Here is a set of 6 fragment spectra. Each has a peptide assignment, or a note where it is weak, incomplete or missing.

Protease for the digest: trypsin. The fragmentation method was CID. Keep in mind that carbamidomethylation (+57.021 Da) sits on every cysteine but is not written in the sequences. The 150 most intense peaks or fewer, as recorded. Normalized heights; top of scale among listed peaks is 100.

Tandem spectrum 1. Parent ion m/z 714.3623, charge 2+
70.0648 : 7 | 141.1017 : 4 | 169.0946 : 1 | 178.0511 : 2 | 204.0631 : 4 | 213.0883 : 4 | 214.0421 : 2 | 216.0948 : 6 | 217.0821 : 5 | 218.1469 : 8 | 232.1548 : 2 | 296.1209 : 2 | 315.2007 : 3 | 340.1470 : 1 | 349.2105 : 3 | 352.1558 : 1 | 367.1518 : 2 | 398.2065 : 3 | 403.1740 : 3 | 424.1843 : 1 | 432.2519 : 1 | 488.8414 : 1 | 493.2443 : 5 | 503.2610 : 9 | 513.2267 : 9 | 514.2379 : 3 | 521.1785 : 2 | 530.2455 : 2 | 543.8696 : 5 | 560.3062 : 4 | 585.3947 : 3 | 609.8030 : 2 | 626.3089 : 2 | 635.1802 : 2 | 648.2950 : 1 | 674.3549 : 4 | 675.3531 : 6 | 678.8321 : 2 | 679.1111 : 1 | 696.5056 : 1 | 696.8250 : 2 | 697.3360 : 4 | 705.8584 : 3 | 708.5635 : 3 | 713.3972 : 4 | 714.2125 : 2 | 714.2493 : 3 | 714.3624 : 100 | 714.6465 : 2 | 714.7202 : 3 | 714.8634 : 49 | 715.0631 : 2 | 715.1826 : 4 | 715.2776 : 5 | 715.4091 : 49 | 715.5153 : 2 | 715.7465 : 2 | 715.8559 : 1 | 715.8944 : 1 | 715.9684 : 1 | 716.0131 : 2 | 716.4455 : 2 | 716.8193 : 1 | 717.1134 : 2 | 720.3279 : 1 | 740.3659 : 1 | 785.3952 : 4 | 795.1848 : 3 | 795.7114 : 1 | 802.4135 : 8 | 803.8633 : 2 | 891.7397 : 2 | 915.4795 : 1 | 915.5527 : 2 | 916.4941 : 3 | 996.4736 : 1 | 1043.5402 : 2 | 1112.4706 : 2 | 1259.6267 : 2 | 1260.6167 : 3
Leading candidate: APDTQLQNQGSLR (prob. 99%)
Bond coverage: 8 of 12
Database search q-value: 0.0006
Observed mass: 1426.710 Da
Fragment ions:
70.06  imm P
141.10  a2
169.09  b2
367.15  b4-H2O
432.25  y4
513.23  b5
560.31  y5
626.31  b6
674.35  y6
678.83  y12++
705.86  precursor-NH3++
714.36  precursor++
714.86  precursor++ 13C
785.40  y7-NH3
802.41  y7
915.48  y8
996.47  b9
1043.54  y9
1259.63  y11

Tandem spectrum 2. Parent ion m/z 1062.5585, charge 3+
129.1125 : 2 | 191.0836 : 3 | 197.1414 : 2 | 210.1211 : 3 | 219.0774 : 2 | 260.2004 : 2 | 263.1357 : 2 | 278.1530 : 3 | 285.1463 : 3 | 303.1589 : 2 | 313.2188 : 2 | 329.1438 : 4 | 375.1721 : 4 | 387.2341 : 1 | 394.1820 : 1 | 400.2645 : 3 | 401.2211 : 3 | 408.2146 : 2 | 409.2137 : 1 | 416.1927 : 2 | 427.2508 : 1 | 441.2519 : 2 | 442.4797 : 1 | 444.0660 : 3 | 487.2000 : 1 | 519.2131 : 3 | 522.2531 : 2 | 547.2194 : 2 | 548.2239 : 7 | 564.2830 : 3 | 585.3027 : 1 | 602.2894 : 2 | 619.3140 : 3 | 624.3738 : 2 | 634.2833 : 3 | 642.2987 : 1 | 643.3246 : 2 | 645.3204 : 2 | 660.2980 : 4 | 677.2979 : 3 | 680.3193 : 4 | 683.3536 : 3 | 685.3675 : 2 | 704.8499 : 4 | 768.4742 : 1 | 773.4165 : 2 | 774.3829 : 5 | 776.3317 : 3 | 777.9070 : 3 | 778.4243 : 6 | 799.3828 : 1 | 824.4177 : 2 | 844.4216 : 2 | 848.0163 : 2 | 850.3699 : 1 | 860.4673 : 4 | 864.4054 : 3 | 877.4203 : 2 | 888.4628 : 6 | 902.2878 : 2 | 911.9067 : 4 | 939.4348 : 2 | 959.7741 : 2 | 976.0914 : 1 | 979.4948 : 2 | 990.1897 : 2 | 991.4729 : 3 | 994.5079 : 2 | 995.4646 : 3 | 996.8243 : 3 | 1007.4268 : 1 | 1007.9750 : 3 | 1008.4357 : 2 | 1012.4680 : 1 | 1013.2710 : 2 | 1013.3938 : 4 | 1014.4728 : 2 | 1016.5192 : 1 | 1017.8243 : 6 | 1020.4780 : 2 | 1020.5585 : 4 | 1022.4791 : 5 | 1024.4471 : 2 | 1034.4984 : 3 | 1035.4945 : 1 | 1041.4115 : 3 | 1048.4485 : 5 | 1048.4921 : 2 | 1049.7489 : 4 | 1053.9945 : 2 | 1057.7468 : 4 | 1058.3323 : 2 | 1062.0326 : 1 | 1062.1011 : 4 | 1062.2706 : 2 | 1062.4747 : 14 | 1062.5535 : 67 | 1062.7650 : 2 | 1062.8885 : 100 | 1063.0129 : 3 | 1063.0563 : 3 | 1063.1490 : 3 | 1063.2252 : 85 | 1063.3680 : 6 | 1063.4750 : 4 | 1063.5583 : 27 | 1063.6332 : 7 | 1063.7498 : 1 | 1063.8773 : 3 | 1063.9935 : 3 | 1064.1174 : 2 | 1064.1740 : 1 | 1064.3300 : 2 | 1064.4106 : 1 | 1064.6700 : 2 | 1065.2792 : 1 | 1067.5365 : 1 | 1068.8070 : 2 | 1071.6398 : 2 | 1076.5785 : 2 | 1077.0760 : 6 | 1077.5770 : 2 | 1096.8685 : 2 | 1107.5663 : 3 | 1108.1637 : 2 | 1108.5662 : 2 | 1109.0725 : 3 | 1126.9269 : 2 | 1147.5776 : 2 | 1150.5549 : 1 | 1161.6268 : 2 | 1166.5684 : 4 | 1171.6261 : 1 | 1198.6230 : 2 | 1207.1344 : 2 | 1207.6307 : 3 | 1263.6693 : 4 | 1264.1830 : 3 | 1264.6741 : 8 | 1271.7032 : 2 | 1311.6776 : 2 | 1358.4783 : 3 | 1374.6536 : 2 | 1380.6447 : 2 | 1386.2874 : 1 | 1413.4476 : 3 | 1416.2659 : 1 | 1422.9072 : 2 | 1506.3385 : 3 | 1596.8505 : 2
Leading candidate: SMQAELIAKPSVAVEFVTHLGINMPEFAR (prob. 90%)
Bond coverage: 11 of 28
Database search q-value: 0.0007
Observed mass: 3184.654 Da
Fragment ions:
129.11  imm R
191.08  a2
219.08  b2
547.22  b5
602.29  y5-NH3
619.31  y5
642.30  b6-H2O
660.30  b6
777.91  b15++
844.42  b8
864.41  y7
1034.50  y9
1035.49  y9 13C
1062.55  precursor+++
1062.89  precursor+++ 13C
1076.58  b20++
1107.57  y20++
1147.58  y10
1161.63  b22++
1171.63  y21++
1198.62  y22-NH3++
1207.13  y22++
1207.63  y22++ 13C
1263.67  y23++
1311.68  y24-NH3++

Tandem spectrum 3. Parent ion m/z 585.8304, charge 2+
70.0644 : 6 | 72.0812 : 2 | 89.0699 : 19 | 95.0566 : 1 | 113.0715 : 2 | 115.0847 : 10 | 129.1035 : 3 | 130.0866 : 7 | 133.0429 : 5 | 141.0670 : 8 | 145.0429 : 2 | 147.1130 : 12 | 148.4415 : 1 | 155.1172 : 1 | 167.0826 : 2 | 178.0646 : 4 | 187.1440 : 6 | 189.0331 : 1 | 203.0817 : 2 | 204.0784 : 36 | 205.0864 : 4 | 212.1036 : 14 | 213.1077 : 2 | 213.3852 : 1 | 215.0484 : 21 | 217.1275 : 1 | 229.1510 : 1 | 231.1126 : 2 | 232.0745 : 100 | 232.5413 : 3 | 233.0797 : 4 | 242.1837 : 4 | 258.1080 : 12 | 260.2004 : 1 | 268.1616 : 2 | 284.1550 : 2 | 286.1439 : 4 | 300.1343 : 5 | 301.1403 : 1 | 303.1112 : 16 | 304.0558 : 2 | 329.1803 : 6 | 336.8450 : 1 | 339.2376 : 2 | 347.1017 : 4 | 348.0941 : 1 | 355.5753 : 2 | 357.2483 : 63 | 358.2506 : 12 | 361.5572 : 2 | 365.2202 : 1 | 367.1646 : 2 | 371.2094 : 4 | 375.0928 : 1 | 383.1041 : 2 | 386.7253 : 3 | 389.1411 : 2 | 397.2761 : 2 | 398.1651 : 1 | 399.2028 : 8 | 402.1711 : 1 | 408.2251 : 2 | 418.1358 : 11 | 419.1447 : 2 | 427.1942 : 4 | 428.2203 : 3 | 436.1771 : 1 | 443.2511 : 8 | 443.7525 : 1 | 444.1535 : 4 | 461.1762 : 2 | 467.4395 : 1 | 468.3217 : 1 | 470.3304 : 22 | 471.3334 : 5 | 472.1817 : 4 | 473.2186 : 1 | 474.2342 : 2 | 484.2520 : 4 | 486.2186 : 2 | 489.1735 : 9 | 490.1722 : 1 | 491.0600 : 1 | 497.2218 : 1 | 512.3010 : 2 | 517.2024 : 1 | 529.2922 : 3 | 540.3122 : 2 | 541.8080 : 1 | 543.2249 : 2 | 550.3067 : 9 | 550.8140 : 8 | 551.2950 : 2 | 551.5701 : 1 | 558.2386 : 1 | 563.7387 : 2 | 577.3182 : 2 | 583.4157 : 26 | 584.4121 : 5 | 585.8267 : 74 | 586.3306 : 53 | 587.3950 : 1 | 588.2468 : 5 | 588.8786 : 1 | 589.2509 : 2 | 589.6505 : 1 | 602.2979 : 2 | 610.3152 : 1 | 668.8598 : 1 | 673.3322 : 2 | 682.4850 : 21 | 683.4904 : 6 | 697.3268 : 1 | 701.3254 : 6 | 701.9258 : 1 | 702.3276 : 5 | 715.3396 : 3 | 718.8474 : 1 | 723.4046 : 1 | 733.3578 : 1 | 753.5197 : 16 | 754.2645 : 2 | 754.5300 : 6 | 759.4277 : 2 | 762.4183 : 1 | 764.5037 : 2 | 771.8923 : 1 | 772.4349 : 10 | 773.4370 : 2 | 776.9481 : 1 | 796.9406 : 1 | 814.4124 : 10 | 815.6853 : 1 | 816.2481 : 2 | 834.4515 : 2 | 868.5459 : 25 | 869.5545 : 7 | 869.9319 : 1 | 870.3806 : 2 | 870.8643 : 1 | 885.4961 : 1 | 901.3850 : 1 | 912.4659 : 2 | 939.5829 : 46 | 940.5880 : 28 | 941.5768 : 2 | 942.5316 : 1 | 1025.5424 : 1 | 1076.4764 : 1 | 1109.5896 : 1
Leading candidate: ACADAVILPLK (prob. 99%)
Bond coverage: 9 of 10
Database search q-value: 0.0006
Observed mass: 1169.646 Da
Fragment ions:
70.06  imm P
72.08  imm V
130.09  y1-NH3
133.04  imm C(cam)
147.11  y1
204.08  a2
232.07  b2
233.08  b2 13C
242.18  y2-H2O
258.11  internal-ADA
303.11  b3
339.24  y3-H2O
347.10  internal-CAD
357.25  y3
358.25  y3 13C
397.28  internal-AVIL
418.14  b4
461.18  a5
470.33  y4
471.33  y4 13C
489.17  b5
490.17  b5 13C
550.31  y10++
577.32  precursor-NH3++
583.42  y5
585.83  precursor++
586.33  precursor++ 13C
588.25  b6
589.25  b6 13C
673.33  a7
682.49  y6
683.49  y6 13C
701.33  b7
702.33  b7 13C
753.52  y7
754.53  y7 13C
814.41  b8
868.55  y8
869.55  y8 13C
939.58  y9
940.59  y9 13C

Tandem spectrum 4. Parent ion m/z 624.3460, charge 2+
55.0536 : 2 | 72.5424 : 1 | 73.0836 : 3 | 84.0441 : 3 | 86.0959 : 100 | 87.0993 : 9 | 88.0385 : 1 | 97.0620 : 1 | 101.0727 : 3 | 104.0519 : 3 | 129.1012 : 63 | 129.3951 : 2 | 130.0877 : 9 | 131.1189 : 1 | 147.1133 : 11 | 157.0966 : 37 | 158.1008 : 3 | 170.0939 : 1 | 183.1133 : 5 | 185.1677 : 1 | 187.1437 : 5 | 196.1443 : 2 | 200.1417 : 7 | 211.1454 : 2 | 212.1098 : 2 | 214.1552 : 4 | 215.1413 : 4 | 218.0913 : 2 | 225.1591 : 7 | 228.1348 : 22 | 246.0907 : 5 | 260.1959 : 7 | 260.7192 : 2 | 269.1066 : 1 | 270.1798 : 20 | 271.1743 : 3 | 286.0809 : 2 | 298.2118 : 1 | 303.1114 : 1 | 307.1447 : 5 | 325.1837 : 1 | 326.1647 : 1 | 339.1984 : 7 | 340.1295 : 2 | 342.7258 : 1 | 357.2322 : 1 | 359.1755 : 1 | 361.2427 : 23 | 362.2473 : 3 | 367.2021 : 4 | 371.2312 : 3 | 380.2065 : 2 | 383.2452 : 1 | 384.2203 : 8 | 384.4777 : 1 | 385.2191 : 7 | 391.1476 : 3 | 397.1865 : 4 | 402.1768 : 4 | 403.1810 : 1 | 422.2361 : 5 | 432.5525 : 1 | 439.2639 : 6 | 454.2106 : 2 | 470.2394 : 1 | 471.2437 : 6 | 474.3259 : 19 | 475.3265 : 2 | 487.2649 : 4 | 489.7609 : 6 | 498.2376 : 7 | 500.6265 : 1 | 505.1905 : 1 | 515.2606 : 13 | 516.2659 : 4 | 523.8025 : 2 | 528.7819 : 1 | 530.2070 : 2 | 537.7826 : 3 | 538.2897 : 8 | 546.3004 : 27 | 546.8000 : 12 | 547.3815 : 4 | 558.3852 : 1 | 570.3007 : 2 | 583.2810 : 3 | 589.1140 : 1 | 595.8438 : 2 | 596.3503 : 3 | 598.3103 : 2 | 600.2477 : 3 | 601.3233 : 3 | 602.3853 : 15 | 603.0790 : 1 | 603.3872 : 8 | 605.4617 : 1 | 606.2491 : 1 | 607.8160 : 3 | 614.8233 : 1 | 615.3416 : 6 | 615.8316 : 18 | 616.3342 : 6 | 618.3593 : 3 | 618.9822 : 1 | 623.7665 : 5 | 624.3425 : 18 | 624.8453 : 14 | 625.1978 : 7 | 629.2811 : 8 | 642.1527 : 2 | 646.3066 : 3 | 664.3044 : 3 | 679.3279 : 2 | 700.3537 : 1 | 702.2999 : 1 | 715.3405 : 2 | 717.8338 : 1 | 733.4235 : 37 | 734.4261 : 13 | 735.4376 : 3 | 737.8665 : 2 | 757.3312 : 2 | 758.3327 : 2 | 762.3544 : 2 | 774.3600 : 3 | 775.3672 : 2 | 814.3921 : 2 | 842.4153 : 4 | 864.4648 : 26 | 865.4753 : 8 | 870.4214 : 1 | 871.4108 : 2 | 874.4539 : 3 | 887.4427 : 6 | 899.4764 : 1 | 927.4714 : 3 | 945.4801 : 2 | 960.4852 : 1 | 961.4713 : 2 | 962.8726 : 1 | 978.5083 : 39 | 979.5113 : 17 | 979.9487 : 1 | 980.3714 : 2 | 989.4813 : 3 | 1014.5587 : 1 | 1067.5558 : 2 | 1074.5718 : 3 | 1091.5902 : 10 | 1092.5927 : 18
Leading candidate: GVLNMMQITIK (prob. 99%)
Bond coverage: 9 of 10
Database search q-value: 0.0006
Observed mass: 1246.677 Da
Fragment ions:
84.04  imm Q-NH3
86.10  imm L/I
87.10  imm L/I 13C
104.05  imm M
129.10  a2
130.09  y1-NH3
147.11  y1
157.10  b2
158.10  b2 13C
228.13  internal-LN
246.09  internal-NM
260.20  y2
270.18  b3
359.18  internal-LNM
361.24  y3
362.25  y3 13C
384.22  b4
391.15  internal-MMQ
474.33  y4
475.33  y4 13C
487.26  a5
489.76  y8++
498.24  b5-NH3
505.19  internal-NMMQ
515.26  b5
516.27  b5 13C
537.78  y9-NH3++
546.30  y9++
546.80  y9++ 13C
602.39  y5
603.39  y5 13C
615.34  precursor-H2O++
615.83  precursor-NH3++
616.33  precursor-NH3++ 13C
624.34  precursor++
624.85  precursor++ 13C
629.28  b6-NH3
646.31  b6
733.42  y6
734.43  y6 13C
757.33  b7-NH3
758.33  b7-NH3 13C
774.36  b7
775.37  b7 13C
864.46  y7
865.48  y7 13C
870.42  b8-NH3
887.44  b8
960.49  y8-H2O
961.47  y8-NH3
978.51  y8
979.51  y8 13C
1074.57  y9-NH3
1091.59  y9

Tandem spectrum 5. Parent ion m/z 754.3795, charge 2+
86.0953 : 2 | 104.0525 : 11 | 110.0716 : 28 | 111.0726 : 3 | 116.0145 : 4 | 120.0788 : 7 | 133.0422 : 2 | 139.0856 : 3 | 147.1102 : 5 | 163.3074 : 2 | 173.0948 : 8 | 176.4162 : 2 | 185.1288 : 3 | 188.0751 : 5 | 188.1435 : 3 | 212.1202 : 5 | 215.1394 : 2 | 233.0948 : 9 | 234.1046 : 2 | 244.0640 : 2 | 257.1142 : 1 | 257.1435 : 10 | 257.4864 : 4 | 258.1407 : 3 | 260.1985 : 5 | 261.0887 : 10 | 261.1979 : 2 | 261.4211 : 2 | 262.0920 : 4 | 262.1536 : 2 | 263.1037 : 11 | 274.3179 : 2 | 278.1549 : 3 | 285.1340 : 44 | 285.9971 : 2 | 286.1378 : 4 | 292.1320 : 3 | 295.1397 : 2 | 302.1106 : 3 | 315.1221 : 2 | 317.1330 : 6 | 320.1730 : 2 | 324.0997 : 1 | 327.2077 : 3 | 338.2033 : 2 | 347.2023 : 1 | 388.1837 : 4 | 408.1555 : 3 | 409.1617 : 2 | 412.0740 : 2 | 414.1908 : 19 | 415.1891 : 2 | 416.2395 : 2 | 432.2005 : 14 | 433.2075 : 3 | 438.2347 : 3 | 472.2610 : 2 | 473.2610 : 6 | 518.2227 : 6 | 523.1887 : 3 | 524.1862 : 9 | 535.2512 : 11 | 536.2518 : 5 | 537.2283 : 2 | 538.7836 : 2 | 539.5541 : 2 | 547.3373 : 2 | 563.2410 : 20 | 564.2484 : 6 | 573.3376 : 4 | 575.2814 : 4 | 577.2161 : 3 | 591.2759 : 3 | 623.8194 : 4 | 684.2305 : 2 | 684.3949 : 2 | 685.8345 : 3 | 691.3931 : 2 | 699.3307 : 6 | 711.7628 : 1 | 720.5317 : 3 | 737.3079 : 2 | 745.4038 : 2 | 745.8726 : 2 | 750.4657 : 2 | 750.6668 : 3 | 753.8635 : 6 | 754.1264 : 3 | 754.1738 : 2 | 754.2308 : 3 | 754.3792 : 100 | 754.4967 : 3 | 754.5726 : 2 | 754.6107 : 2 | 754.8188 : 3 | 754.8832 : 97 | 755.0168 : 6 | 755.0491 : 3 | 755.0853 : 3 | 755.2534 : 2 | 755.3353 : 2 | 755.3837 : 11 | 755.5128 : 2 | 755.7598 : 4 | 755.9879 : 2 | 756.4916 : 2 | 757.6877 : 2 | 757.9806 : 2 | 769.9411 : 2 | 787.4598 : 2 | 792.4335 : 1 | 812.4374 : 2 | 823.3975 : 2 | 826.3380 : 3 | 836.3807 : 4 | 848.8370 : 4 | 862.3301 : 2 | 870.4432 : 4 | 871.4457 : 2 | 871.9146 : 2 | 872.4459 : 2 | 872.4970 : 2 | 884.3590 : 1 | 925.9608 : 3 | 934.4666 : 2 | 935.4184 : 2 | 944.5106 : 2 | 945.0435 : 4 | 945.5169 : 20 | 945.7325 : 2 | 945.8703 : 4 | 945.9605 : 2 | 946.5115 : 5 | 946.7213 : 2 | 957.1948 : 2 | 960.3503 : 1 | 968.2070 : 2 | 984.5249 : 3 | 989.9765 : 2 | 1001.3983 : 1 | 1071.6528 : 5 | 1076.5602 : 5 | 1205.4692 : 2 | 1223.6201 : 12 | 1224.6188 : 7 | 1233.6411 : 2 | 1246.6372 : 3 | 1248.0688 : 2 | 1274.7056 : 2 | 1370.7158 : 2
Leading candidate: HFFRTRDNWTK (prob. 50%); else another sequence or form (prob. 50%)
Observed mass: 1506.744 Da
Fragment ions:
110.07  imm H
120.08  imm F
147.11  y1
257.14  a2
285.13  b2
286.14  b2 13C
414.19  b3-H2O
432.20  b3
433.21  b3 13C
538.78  y8++
685.83  y10++
745.87  precursor-NH3++
754.38  precursor++
1076.56  y8
1223.62  y9
1224.62  y9 13C

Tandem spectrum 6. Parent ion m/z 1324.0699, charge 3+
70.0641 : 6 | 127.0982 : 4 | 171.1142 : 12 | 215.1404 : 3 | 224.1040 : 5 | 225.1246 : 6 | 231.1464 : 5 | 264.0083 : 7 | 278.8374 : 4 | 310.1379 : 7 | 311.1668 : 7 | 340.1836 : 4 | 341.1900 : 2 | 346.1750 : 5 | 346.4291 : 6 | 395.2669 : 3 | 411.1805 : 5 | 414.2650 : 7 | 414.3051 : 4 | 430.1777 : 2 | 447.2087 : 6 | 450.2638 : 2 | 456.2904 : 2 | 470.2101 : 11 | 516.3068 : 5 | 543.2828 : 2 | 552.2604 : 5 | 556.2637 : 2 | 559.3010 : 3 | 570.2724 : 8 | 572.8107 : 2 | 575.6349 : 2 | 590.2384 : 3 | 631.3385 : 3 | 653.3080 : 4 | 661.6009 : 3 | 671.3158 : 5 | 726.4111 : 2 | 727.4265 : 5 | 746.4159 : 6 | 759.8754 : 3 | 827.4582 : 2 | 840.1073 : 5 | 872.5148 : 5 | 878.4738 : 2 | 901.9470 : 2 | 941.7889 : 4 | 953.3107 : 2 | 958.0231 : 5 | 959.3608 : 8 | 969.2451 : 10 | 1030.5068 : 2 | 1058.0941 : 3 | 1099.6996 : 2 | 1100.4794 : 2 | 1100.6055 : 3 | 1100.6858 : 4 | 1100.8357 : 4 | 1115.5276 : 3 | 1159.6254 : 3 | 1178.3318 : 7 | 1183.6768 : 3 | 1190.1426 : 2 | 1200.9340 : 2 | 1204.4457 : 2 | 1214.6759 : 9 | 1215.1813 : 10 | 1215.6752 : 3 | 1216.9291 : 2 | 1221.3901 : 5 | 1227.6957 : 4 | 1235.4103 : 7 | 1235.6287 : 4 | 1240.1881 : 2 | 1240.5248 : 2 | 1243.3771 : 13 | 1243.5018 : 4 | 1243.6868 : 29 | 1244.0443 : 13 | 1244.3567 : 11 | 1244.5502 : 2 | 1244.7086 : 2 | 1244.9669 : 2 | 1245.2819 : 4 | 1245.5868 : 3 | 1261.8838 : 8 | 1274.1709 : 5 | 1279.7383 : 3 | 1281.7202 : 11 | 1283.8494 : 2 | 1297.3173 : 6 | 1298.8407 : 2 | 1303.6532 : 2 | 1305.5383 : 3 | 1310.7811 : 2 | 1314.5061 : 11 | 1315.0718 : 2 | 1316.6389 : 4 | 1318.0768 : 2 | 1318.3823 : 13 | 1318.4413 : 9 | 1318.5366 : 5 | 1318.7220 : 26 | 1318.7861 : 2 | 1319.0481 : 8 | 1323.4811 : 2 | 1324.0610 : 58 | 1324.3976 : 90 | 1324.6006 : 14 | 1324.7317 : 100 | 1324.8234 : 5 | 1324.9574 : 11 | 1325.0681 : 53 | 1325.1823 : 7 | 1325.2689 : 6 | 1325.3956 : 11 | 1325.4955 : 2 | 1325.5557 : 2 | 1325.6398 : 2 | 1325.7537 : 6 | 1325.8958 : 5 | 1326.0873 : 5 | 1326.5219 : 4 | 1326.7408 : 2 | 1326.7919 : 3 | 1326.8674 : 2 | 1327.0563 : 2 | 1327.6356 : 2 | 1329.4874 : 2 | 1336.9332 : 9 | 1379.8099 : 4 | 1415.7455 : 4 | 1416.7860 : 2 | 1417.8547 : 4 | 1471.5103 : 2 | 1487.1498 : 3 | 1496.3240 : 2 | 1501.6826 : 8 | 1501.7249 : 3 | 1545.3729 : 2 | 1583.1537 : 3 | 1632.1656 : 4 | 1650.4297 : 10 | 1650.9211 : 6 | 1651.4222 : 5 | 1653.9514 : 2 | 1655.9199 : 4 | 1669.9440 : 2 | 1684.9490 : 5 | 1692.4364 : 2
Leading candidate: ELPTETPLVSAYLKILGQEVAFININKELLQQVMK (prob. 60%); else another sequence or form (prob. 40%)
Observed mass: 3969.188 Da
Fragment ions:
70.06  imm P
215.14  a2
225.12  b2-H2O
340.18  b3
552.26  b5-H2O
570.27  b5
653.31  b6-H2O
671.32  b6
746.42  y6
1214.68  y21++
1215.18  y21++ 13C
1215.68  y21++ 13C2
1318.38  precursor-NH3+++
1318.72  precursor-NH3+++ 13C
1319.05  precursor-NH3+++ 13C2
1324.06  precursor+++
1324.40  precursor+++ 13C
1324.73  precursor+++ 13C2
1325.07  precursor+++ 13C3
1325.75  y11-H2O
1326.74  y11-NH3
1416.79  y24++
1545.37  y27++
1650.43  y29++
1650.92  y29++ 13C
1651.42  y29++ 13C2
1655.92  b15
1692.44  y30-NH3++